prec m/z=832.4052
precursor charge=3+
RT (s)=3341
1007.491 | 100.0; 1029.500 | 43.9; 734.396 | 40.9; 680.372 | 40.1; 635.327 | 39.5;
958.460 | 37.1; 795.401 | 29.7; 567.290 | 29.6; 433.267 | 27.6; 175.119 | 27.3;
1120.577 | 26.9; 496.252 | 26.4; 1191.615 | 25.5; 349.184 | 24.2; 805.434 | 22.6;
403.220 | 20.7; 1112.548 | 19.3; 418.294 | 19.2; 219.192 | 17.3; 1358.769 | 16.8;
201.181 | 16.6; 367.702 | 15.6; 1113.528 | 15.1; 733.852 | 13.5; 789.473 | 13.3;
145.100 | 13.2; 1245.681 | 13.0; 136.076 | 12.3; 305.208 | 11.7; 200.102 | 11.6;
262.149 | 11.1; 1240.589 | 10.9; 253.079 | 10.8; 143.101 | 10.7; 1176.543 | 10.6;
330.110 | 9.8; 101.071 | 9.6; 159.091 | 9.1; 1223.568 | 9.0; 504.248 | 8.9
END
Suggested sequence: [iTRAQ8plex]-QSDVASDLAQM[Oxidation]AYDLAFSSR
Assignment confidence: very strong
Theoretical neutral mass: 2494.1953 Da; Error: -0.6 ppm; Protein: Laminin subunit beta-1 (C7M84_007646, A0A423TBN1); Precursor neutral mass: 2494.194 Da
Fragment assignments:
imm. Q	101.07
imm. Y	136.08
y1	175.12
internal-AQ	200.10
y2	262.15
y3	349.18
b1	433.27
y4	496.25
y5	567.29
b3	635.33
y6	680.37
b4	734.40
y7	795.40
b5	805.43
y8	958.46
b7	1007.49
y9	1029.50
b8	1120.58
y10	1176.54
b9	1191.62
y11-CH4SO	1240.59

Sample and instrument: Sample origin: Penaeus vannamei. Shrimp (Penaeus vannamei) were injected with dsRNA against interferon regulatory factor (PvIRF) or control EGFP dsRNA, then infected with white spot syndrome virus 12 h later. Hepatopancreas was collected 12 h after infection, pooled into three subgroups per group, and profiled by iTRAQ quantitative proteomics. The sample: material: hepatopancreas; treatment: white spot syndrome virus infection; time: 12 h post infection. The peptides come from proteins digested with trypsin. Spectra from Q Exactive HF.